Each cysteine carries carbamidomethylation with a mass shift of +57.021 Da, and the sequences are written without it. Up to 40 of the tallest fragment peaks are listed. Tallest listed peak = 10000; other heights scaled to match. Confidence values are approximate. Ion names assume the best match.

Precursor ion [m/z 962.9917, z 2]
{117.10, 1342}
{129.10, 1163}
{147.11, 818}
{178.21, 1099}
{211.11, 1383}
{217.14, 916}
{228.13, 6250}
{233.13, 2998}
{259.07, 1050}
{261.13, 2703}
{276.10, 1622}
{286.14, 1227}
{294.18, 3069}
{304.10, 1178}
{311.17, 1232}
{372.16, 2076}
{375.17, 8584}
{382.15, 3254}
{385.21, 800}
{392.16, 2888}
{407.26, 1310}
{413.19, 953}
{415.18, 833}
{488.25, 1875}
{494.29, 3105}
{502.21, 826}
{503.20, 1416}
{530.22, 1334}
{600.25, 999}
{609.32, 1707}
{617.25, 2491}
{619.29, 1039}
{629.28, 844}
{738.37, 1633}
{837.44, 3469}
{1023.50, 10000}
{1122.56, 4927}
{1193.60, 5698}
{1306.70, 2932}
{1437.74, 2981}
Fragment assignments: 147.11 [y(1)] | 294.18 [y(2)] | 407.26 [y(3)] | 494.29 [y(4)] | 609.32 [y(5)] | 738.37 [y(6)] | 837.44 [y(7)] | 1023.50 [y(9)] | 1122.56 [y(10)] | 1193.60 [y(11)] | 1306.70 [y(12)] | 1437.74 [y(13)] | 228.13 [b(2)] | 375.17 [b(3)] | 488.25 [b(4)] | 619.29 [b(5)] | 129.10 [y(1)-18] | 211.11 [b(2)-17] | 311.17 [b(3)-64] | 233.13 [M(ox)I-28 internal] | 261.13 [M(ox)I internal] | 276.10 [QM(ox) internal] | 286.14 [VGE internal] | 385.21 [VGEV internal] | 415.18 [GEVE internal]
Peptide matches:
#1 VQM(ox)IMLAVGEVEDSIFK (prob. 0.99)
Modified residues: oxidation on M3; Chemical formula: C85H141N19O27S2; Theoretical neutral mass: 1923.9686 Da; Mass error: +0.1 ppm; Bonds covered: 14 of 16; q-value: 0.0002; Neutral mass: 1923.969 Da

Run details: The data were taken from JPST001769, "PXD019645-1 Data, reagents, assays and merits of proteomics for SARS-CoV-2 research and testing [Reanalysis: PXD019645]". Protein cleavage by trypsin. Spectra from Orbitrap Fusion Lumos.